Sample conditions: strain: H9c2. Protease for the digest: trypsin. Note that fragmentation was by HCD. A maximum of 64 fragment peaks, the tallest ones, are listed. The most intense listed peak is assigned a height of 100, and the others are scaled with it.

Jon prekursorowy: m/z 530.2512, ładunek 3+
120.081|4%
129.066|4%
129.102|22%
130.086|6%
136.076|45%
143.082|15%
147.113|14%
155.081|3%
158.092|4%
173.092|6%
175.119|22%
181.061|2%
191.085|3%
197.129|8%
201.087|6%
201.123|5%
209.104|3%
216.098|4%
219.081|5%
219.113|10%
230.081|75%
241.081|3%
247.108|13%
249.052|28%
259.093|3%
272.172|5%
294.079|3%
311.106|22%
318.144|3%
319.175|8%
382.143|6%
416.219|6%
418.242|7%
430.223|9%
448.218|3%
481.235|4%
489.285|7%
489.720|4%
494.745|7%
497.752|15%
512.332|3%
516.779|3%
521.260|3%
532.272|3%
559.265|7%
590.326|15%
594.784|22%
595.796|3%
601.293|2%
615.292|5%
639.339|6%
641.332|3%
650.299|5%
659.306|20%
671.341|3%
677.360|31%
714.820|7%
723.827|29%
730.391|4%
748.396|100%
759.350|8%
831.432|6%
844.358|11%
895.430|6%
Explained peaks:
mz,ion
175.119,y1+
430.223,y7++
494.745,y8++
559.265,y9++
594.784,y10++
659.306,y11++
723.827,y12++
759.350,y13++
143.082,b2+
158.092,y1-NH3+
650.299,y11-H2O++
714.820,y12-H2O++
Top candidate: AAEEAEEAREQAER [probable, 90%]
PTMs: none
Precursor mass error: +12.1 ppm
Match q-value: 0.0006
Observed mass: 1587.732 Da
Likely interfering peptide: YM(ox)ASTAVGSR [z=2] - b2+ 311.106, y3+ 319.175, b3+ 382.143, y4+ 418.242, y6+ 590.326, y7+ 677.360, y8+ 748.396, y9+ 895.430